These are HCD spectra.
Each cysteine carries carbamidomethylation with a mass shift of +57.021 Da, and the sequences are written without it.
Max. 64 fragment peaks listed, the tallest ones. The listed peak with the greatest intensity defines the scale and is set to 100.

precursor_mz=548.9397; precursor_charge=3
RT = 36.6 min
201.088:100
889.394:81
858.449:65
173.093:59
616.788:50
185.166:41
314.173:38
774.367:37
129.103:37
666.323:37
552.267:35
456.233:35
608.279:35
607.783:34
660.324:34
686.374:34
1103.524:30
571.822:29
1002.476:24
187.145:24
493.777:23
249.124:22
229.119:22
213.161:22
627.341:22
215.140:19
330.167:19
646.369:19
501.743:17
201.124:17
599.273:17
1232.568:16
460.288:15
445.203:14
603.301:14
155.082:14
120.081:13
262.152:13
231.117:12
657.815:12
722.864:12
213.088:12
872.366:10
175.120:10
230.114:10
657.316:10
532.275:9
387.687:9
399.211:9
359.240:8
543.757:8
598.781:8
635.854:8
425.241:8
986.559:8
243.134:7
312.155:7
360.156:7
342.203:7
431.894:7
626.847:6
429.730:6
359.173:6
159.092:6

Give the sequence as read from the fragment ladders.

The 3+ precursor ion, m/z 548.9397, has neutral mass 1643.797 Da.

Series: y; read from: C-terminus; start: water plus a proton (19.018):
y1 175.120: +156.102 = R
y2 262.152: +87.032 = S
y3 399.211: +137.059 = H
y4 456.233: +57.022 = G
y5 603.301: +147.068 = F
y6 660.324: +57.023 = G
y7 774.367: +114.043 = N
y8 889.394: +115.027 = D
y9 1002.476: +113.082 = L/I
y10 1103.524: +101.048 = T
y11 1232.568: +129.044 = E
Between the last y ion and the whole peptide (MH+): 412.24 = residues not identified by this step

b series | from N-terminus | start H+ (1.007):
b2 201.088: +200.081 = a gap that may be A + E (this step gives no order)
b3 314.173: +113.085 = L/I

Given the precursor mass, the b ion at 314.173 and the y ion at 1232.568 break bonds that are 99.07 apart: V

Partial sequence: (200.081 Da)LVETLDNGFGHSR. Read L as L or I.

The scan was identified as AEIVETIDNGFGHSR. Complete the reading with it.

- AE: calculated 200.080, observed 200.081
Whole peptide: calculated 1643.790 Da, measured 1643.797.

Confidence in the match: 99%
Interpreted peaks: 120.08 -> Imm-F, 173.09 -> a2, 175.12 -> y1, 185.17 -> int(IV-28), 187.15 -> int(TI-28), 201.09 -> b2, 201.12 -> int(VE-28), 213.16 -> int(IV), 215.14 -> int(TI), 229.12 -> int(VE), 243.13 -> int(EI), 262.15 -> y2, 312.16 -> int(VET-18), 314.17 -> b3, 330.17 -> int(VET), 342.20 -> int(EIV), 387.69 -> y7^2, 399.21 -> y3, 445.20 -> y8^2, 456.23 -> y4, 501.74 -> y9^2, 543.76 -> y10-17^2, 552.27 -> y10^2, 603.30 -> y5, 607.78 -> y11-18^2, 608.28 -> y11-17^2, 616.79 -> y11^2, 657.32 -> y12-18^2, 657.82 -> y12-17^2, 660.32 -> y6, 666.32 -> y12^2, 722.86 -> y13^2, 774.37 -> y7, 872.37 -> y8-17, 889.39 -> y8, 1002.48 -> y9, 1103.52 -> y10, 1232.57 -> y11